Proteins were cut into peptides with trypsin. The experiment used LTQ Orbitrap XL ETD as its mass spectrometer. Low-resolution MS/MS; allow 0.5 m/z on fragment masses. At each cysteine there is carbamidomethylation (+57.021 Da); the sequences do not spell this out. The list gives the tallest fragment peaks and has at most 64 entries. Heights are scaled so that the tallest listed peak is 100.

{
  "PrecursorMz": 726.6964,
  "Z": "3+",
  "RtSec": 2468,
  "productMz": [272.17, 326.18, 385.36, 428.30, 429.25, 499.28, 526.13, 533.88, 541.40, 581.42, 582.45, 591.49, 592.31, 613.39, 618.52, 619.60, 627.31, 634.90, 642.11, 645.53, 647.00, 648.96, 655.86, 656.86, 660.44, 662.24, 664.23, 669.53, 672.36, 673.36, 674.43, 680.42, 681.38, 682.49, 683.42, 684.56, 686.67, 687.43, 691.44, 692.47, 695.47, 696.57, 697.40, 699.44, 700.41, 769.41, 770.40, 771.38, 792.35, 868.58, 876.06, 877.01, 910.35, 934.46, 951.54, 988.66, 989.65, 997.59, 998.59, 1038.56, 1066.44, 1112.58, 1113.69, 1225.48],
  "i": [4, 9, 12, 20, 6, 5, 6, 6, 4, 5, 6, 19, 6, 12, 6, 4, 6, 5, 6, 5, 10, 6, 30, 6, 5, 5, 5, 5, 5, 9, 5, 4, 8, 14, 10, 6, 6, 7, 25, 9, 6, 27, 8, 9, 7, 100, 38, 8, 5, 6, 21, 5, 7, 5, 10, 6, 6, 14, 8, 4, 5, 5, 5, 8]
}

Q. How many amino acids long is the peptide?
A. Residue count: 20.

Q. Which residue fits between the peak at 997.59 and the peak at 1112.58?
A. It works out to 114.99, which fits aspartate (D) (residue mass 115.03).

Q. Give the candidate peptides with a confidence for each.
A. AISEHKEDGVDEVPMLPPSK
Match probability: 99%

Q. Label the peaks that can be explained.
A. 272.17 [b3], 385.36 [y7²⁺], 428.30 [y4], 429.25 [y4 isotope], 533.88 [b10²⁺], 541.40 [y5], 591.49 [b11²⁺], 634.90 [y12²⁺], 647.00 [b12-H2O²⁺], 655.86 [b12²⁺], 672.36 [y6], 696.57 [b13-H2O²⁺], 769.41 [y7], 770.40 [y7 isotope], 868.58 [y8], 876.06 [b16²⁺], 910.35 [b8], 997.59 [y9], 998.59 [y9 isotope], 1066.44 [b10], 1112.58 [y10]

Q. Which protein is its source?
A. Plasma membrane ATPase (C4B63_97g36, A0A2V2UT56), residues 37 to 56; number of other genes with the same peptide: 8.

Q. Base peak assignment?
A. The signal at m/z 769.41 is annotated y7: the last 7 residues (PMLPPSK), charge 1+.

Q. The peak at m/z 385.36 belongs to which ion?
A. The ion y7²⁺ gives the peak at m/z 385.36; it corresponds to the last 7 residues (PMLPPSK), charge 2+.